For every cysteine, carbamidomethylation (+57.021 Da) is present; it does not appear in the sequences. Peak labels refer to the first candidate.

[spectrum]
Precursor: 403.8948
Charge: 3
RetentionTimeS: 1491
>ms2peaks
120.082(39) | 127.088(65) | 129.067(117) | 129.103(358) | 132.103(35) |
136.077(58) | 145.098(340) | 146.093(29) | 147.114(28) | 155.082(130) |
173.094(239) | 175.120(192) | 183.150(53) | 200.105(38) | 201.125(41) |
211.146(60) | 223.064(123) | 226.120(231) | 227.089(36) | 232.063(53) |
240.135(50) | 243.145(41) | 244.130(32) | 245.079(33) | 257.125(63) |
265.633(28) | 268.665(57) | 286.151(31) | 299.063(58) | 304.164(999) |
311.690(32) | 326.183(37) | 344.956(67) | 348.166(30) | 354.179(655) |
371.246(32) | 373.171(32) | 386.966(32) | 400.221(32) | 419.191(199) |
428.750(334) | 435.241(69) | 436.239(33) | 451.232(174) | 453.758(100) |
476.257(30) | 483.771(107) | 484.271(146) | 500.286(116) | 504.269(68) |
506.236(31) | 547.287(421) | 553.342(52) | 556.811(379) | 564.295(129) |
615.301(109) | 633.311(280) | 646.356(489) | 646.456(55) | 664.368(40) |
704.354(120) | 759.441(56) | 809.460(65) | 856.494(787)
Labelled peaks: y2 = 304.16, y7 = 856.49, b4 = 354.18, y5 = 646.36, y4 = 547.29, y10^2 = 556.81, y7^2 = 428.75, b3 = 226.12, y3 = 419.19, y1 = 175.12, b5 = 451.23, y8-17^2 = 484.27, b2 = 155.08, internal GA = 129.07, y8-18^2 = 483.77, b9^2 = 453.76, a2 = 127.09, internal GAQ = 257.13, internal PL = 211.15, y6 = 759.44, internal PL-28 = 183.15, internal PLVKD = 553.34, internal AQ = 200.11, a4 = 326.18, internal DE = 245.08, internal KDE = 373.17, internal KD = 244.13, y2-18 = 286.15, y4-17^2 = 265.63
Best hit: PGAQPLVKDER (very high)
Molecular formula: C52H88N16O17
Calculated mass: 1208.6513 Da
Precursor error: +9.3 ppm
Backbone bonds with an ion: 10 of 10
Taxon: Homo sapiens
Precursor neutral mass: 1208.663 Da

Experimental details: Taxon: Homo sapiens. Fragmentation used: HCD.